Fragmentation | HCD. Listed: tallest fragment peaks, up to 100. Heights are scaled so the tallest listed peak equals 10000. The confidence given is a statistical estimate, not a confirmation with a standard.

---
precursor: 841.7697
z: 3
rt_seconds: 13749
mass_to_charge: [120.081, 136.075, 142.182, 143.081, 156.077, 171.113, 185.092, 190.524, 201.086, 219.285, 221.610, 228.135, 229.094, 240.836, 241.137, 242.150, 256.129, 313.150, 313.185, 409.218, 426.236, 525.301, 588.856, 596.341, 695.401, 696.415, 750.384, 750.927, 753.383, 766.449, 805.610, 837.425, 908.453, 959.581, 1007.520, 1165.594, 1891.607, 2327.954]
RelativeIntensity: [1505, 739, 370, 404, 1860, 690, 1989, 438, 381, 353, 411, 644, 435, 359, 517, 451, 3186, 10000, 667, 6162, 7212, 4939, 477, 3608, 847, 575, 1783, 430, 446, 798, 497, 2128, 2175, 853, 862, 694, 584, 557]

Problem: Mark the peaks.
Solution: 156.077 (y(1) +H), 409.218 (y(4) +PGV), 750.384 (y(8)), 837.425 (y(9) +S), 908.453 (y(10) +A), 1007.520 (y(11) +V), 1165.594 (y(13) +GT), 185.092 (b(2) +[Acetyl]-AA), 256.129 (b(3) +A), 313.150 (b(4) +G), 426.236 (b(5) +L), 525.301 (b(6) +V), 596.341 (b(7) +A), 695.401 (b(8) +V), 766.449 (b(9) +A), 228.135 (a(3)), 143.081 (int. AA), 171.113 (int. GL), 201.086 (int. AE), 229.094 (int. GGN), 242.150 (int. AGL), 313.185 (int. AAGL), 136.075 (Y immonium)

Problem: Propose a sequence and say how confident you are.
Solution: [Acetyl]-AAAGLVAVAAAAEYSGTVASGGNLPGVH (99%)

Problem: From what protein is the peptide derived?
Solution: DISP complex protein LRCH3 (LRCH3, Q96II8), residues 2 to 29.

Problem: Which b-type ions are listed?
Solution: b2, b3, b4, b5, b6, b7, b8 and b9.

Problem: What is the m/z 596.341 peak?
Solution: Peak at m/z 596.341, assigned b(7): the first 7 residues (AAAGLVA), charge 1+.

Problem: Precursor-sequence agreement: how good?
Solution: Theoretical m/z = 841.7661, thus error = +4.3 ppm.